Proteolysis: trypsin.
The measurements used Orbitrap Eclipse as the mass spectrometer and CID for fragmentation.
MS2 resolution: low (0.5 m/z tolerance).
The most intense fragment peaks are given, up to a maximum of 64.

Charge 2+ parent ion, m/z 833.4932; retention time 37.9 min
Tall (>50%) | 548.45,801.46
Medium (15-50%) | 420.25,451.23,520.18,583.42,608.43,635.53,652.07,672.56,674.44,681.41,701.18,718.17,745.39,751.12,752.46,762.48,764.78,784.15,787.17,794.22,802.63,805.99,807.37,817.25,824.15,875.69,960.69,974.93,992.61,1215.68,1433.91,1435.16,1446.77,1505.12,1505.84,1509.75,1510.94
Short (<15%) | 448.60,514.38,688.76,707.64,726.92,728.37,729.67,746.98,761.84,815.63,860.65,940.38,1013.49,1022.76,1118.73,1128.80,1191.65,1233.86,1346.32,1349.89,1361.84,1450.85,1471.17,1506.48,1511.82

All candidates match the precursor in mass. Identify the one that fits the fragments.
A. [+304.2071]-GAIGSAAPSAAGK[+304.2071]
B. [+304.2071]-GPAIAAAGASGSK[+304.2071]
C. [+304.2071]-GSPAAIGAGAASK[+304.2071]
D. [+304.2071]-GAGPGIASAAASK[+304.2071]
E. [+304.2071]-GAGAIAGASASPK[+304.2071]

Pick E, [+304.2071]-GAGAIAGASASPK[+304.2071]. Per candidate, the matched b and y ions number 4 for A, 3 for B, 5 for C, 7 for D and 11 for E.

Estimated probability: 99%
Annotation:
451.23	y1
548.45	y2
635.53	y3
674.44	b5
745.39	b6
960.69	b9
992.61	y8
1118.73	b11
1215.68	b12
1233.86	y11